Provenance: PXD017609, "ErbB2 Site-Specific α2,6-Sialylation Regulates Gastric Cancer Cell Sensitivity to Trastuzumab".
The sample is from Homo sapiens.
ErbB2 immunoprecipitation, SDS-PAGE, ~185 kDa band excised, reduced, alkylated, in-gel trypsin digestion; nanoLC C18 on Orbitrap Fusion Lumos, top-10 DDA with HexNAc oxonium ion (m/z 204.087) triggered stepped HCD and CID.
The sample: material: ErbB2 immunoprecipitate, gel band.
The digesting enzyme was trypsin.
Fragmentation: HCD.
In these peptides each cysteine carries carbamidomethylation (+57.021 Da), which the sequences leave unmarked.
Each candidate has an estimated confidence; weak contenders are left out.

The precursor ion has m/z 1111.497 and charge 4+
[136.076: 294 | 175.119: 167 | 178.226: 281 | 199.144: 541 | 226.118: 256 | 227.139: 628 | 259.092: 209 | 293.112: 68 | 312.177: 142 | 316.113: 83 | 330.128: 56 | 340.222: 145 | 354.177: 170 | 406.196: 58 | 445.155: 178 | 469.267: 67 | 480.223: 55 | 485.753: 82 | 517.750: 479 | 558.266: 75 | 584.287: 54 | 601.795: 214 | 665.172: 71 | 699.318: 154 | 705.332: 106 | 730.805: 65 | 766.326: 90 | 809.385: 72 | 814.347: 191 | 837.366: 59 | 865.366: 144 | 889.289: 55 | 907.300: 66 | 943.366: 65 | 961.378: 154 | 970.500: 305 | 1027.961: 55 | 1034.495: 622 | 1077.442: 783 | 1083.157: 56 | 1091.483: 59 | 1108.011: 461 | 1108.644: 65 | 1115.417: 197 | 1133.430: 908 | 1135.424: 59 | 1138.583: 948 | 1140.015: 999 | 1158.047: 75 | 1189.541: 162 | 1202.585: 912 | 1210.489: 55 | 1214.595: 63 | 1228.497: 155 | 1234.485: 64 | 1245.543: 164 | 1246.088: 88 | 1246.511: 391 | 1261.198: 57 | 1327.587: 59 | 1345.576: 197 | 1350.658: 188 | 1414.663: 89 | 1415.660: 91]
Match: unidentified